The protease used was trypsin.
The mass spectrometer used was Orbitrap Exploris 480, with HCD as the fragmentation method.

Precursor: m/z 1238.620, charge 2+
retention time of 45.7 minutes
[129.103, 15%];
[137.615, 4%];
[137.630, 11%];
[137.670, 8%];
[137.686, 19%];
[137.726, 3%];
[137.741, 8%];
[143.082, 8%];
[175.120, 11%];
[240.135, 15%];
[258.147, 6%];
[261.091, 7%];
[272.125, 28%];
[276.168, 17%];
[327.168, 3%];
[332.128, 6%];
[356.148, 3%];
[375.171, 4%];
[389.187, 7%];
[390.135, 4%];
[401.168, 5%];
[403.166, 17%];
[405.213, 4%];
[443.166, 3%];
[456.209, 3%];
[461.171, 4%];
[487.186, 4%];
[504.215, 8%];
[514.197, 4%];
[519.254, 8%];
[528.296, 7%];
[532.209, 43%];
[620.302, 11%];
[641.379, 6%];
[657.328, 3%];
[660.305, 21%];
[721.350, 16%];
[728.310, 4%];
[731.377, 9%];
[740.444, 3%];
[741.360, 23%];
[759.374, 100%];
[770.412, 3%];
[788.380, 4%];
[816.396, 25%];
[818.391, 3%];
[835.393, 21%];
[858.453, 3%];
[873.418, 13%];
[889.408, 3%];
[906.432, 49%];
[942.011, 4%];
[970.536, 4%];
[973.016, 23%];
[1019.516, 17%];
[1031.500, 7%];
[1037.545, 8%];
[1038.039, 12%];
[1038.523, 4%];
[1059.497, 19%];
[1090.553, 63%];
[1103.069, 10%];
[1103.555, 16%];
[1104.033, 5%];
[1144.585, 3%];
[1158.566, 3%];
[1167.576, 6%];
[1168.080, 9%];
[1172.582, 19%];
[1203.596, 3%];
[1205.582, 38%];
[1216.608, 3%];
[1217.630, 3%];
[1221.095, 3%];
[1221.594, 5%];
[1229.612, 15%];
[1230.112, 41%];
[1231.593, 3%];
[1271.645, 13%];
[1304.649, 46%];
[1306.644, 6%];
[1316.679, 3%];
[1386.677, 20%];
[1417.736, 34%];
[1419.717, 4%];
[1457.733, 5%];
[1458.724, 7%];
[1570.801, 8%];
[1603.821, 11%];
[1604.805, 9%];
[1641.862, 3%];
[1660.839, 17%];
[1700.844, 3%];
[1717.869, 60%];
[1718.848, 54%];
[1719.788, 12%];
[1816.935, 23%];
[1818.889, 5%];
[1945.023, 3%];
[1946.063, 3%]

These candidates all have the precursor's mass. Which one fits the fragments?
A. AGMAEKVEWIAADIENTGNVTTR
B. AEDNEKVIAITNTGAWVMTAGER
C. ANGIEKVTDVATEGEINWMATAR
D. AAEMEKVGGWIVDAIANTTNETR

Chosen: D (AAEMEKVGGWIVDAIANTTNETR).

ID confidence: 0.99
What each peak is: y(1) (175.120) | y(2) (276.168) | y(3) (405.213) | y(4) (519.254) | y(5) (620.302) | y(6) (721.350) | y(7) (835.393) | y(8) (906.432) | y(9) (1019.516) | y(10) (1090.553) | y(11) (1205.582) | y(12) (1304.649) | y(13) (1417.736) | y(14) (1603.821) | y(15) (1660.839) | y(16) (1717.869) | y(17) (1816.935) | y(18) (1945.023) | y(18)^2 (973.016) | y(19)^2 (1037.545) | y(21)^2 (1167.576) | b(2) (143.082) | b(3) (272.125) | b(4) (403.166) | b(5) (532.209) | b(6) (660.305) | b(7) (759.374) | b(8) (816.396) | b(9) (873.418) | b(10) (1059.497) | b(11) (1172.582) | b(12) (1271.645) | b(13) (1386.677) | b(15) (1570.801) | y(8)-NH3 (889.408) | y(16)-NH3 (1700.844) | y(21)-H2O^2 (1158.566) | b(5)-H2O (514.197) | b(7)-H2O (741.360) | a(4) (375.171) | a(5) (504.215) | a(7) (731.377) | a(10) (1031.500) | a(11) (1144.585) | precursor-H2O^2 (1229.612) | precursor-NH3^2 (1230.112) | int EK-H2O (240.135) | int EK (258.147) | int EM (261.091) | int AEM (332.128) | int MEK (389.187) | int EME (390.135) | int AEME (461.171) | y(19)^2 iso1 (1038.039) | y(21)^2 iso1 (1168.080)